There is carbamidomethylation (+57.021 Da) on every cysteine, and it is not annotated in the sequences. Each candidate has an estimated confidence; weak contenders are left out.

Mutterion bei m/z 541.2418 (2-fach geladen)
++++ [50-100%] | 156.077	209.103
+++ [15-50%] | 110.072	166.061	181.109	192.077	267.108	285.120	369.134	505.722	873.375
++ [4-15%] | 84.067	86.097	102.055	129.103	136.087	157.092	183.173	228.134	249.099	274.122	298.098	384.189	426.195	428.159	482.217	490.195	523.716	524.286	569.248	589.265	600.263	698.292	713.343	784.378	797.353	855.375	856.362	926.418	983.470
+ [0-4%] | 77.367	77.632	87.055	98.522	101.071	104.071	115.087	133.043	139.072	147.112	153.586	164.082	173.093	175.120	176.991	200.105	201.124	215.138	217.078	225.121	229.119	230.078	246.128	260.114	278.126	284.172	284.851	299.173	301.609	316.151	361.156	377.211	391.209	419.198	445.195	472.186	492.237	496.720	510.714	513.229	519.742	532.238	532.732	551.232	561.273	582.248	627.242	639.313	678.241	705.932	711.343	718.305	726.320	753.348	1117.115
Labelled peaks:
156.08	y1 +H
285.12	y2 +E
384.19	y3 +V
513.23	y4 +E
600.26	y5 +S
713.34	y6 +L
873.38	y7 +C
505.72	y8(2+) +H
209.10	b2 +AH
369.13	b3 +C
482.22	b4 +L
569.25	b5 +S
698.29	b6 +E
797.35	b7 +V
267.11	y2-H2O
582.25	y5-H2O
855.38	y7-H2O
496.72	y8-H2O(2+)
551.23	b5-H2O
181.11	a2
532.24	parent-H2O(2+)
532.73	parent-NH3(2+)
201.12	int(LS)
229.12	int(EV)
246.13	int(CL-CO)
274.12	int(CL)
298.10	int(HC)
316.15	int(SEV)
361.16	int(CLS)
445.20	int(SEVE)
490.20	int(CLSE)
86.10	immonium L/I
102.06	immonium E
110.07	immonium H
133.04	immonium C(cam)
Proposed peptides: {"AHCLSEVEH": "99%"}
PTMs: only the fixed ones; Formula: C44H68N14O16S; Precursor mass error: +3.0 ppm; Bond coverage: 8 of 8; Protein match: Albumin (Alb, P07724); Protein positions: 311-319; Neutral mass: 1080.469 Da; Order not fixed by the main ion series: none

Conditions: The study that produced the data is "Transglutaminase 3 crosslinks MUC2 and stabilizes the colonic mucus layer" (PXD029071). The analysed material came from Mus musculus. The sample: strain: C57BL/6N; material: colonic mucus, MUC2 gel band; genotype: wild type. Digestion protease: trypsin. The data come from Q Exactive HF.